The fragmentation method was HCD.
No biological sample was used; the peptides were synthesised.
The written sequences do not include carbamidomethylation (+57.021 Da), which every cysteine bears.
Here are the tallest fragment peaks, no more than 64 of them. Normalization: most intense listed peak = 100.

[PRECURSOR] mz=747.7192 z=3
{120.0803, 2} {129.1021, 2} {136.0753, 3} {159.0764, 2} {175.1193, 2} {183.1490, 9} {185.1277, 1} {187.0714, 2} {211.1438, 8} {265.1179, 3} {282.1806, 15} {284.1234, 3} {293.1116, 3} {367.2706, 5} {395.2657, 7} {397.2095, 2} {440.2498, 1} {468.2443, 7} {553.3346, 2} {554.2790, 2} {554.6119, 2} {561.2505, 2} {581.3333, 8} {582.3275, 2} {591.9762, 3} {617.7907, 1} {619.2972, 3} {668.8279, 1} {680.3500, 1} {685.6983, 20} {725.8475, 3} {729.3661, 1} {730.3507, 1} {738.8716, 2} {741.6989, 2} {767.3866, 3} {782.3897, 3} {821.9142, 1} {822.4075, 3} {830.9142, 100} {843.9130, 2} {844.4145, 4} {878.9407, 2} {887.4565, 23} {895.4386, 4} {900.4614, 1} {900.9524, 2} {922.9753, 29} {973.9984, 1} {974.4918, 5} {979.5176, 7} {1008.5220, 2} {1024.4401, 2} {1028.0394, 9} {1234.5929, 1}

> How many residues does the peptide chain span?
It contains 20 residues.

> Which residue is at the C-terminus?
Residue: arginine (R).

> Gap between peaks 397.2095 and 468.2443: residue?
It works out to 71.0348, which fits alanine (A) (residue mass 71.0371).

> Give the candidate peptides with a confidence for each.
GEPLALPLNVSEYCVPRGNR
Probability correct: 99%

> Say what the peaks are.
{"y14++": 830.9142, "y16++": 922.9753, "y15++": 887.4565, "y18+++": 685.6983, "PLA internal": 282.1806, "PL-CO internal": 183.1490, "y18++": 1028.0394, "PL internal": 211.1438, "b6": 581.3333, "b5": 468.2443, "PLAL internal": 395.2657, "y17++": 979.5176, "y14-NH3++": 822.4075, "EY-CO internal": 265.1179, "y13++": 782.3897, "Y immonium": 136.0753, "b3": 284.1234, "EY internal": 293.1116, "y10++": 619.2972, "y12++": 725.8475, "b2": 187.0714, "b4": 397.2095, "a2": 159.0764, "y1": 175.1193, "a6": 553.3346, "y15-NH3++": 878.9407, "y11++": 668.8279, "a5": 440.2498, "y14-H2O++": 821.9142, "LA internal": 185.1277}